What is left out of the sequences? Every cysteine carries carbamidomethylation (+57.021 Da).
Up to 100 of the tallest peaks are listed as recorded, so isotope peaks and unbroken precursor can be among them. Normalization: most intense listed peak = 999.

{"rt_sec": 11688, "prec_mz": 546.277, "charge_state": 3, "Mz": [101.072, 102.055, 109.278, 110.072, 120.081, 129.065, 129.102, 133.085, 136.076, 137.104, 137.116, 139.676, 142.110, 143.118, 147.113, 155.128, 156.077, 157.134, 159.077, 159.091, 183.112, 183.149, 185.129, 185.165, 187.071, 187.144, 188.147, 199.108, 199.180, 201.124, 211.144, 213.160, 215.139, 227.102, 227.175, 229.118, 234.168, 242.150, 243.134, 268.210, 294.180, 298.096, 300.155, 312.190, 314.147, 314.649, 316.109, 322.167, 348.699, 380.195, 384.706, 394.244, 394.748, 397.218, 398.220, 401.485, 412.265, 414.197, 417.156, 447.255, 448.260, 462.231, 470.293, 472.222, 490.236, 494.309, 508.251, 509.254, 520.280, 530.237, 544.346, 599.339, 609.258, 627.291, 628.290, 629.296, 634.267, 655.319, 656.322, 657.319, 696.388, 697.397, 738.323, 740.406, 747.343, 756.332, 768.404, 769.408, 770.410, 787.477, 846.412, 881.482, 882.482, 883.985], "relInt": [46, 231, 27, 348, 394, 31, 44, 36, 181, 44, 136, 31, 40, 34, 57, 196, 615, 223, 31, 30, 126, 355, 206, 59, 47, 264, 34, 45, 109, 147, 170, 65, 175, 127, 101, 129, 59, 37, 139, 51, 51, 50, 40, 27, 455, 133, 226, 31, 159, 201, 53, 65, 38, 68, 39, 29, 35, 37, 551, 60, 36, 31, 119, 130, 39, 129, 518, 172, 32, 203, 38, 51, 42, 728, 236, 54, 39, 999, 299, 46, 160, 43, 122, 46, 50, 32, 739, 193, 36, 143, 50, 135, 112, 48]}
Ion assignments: imm. Q = 101.072, a1 = 102.055, imm. H = 110.072, imm. F = 120.081, y1 = 156.077, int PI-CO = 183.149, int EP-CO = 199.108, int LL-CO = 199.180, int PI = 211.144, a2 = 215.139, int EP = 227.102, int LL = 227.175, b2 = 243.134, int PIT-H2O = 294.180, y2-H2O = 298.096, int PIT = 312.190, y5^2+ = 314.147, y5^2+ isotope = 314.649, y2 = 316.109, b3 = 380.195, b6^2+ = 384.706, y3 = 417.156, int PITC = 472.222, b4-H2O = 490.236, b4 = 508.251, b4 isotope = 509.254, y4 = 530.237, y5 = 627.291, y5 isotope = 628.290, y5 2nd isotope = 629.296, b5 = 655.319, b5 isotope = 656.322, y6-H2O = 738.323, a6 = 740.406, y6 = 756.332, b6 = 768.404, b6 isotope = 769.408, b6 2nd isotope = 770.410, b7 = 881.482, b7 isotope = 882.482
Candidate: [Acetyl]-SLHQFLLEPITCH (99%)
PTMs: acetylation on the N-terminus; Elemental formula: C74H113N19O21S; Intensity explained: 70%; Bond coverage: 11 of 12; Taxon: Homo sapiens; Precursor neutral mass: 1635.809 Da; Residues the ladder does not order: S1-L2

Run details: The sample is from Homo sapiens. Recorded for this sample: material: formalin-fixed paraffin-embedded tumor tissue; clinical group: diffuse large B-cell lymphoma; mixed: patient tumor and super-SILAC cell line standard; extract: tryptic peptides, strong anion exchange fractionation. The method of fragmentation was HCD.